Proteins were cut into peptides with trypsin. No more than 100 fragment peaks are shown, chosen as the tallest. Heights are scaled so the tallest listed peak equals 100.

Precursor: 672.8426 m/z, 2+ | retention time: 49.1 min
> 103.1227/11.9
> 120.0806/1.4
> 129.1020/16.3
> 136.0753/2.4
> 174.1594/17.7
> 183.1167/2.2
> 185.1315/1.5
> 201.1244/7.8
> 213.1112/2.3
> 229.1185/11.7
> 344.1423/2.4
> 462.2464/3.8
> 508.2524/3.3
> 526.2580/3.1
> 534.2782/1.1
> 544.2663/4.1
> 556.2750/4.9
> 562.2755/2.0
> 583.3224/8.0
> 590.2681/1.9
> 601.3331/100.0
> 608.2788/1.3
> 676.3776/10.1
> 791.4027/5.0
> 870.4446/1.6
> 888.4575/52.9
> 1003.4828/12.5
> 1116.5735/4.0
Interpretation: LDIDPDTITWR
Probability: 95%
Not ruled out: none close
PTMs: none; Molecular formula: C60H93N15O20; Precursor error: -1.1 ppm; Intensity explained: 38%; Bonds covered: 6 of 10; Observed mass: 1343.671 Da; Stretches of unproven order: L1-D2, T7-I8, T9-R11
Peak identities: a2 (201.1244), b2 (229.1185), int. DID (344.1423), y3 (462.2464), y5 (676.3776), y6 (791.4027), y7-H2O (870.4446), y7 (888.4575), y8 (1003.4828), y9 (1116.5735)